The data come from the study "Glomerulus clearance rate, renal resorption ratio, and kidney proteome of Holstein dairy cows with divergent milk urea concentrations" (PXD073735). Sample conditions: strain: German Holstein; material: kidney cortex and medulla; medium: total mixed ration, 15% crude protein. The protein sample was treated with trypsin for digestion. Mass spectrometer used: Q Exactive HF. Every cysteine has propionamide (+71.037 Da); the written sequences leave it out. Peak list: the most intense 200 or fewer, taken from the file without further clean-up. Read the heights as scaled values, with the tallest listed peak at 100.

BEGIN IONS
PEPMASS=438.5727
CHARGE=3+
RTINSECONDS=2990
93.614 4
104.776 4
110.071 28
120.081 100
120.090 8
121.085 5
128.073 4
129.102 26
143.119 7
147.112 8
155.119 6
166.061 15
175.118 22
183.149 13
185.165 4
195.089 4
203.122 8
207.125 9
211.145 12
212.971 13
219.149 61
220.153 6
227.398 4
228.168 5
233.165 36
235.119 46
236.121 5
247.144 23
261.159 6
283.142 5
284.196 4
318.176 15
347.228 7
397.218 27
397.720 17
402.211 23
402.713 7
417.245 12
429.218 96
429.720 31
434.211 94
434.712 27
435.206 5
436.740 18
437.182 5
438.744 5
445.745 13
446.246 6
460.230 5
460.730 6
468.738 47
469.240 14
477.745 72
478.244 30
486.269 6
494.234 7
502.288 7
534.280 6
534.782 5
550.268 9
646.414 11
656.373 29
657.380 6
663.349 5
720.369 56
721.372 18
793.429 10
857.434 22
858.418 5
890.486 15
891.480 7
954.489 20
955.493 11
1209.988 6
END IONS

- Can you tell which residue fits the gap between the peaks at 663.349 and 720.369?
  Observed difference: 57.020. Matching residue: glycine (G). Residue mass: 57.021.

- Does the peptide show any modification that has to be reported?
  Yes, it carries oxidation on M9.

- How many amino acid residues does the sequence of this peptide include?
  Its length is 11 residues.

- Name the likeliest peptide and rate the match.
  VFIPHGLIM[Oxidation]DR (0.99)

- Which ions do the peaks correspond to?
  immonium F 120.08; y7++ 429.22; y8++ 477.75; a2 219.15; y6 720.37; y8-H2O++ 468.74; int PH 235.12; int FI-CO 233.17; y7++ M+1 429.72; y8++ M+1 478.24; y6-CH4SO 656.37; immonium H 110.07; y7-CH4SO++ 397.22; b2 247.14; y1 175.12; y7 857.43; y8 954.49; y6 M+1 721.37; y7-CH4SO++ M+1 397.72; y8-CH4SO 890.49; y8-H2O++ M+1 469.24; y8-CH4SO++ 445.75; int IP-CO 183.15; int IP 211.15; y8 M+1 955.49; y7-CH4SO 793.43; int PH-CO 207.13; y4 550.27; y9-CH4SO++ 502.29; y8-CH4SO++ M+1 446.25; y9++ 534.28; a2 M+1 220.15; y6-CH4SO M+1 657.38; int FI 261.16; y4-CH4SO 486.27; int PH M+1 236.12; y5 663.35; y9++ M+1 534.78; immonium F M+1 121.09; int HG 195.09; int GLI 284.20

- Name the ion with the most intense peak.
  What appears at m/z 120.081 is immonium F, namely the immonium ion of phenylalanine.

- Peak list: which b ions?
  b2.

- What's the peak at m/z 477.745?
  You are looking at y8++ at m/z 477.745, which corresponds to the last 8 residues (PHGLIMDR), charge 2+.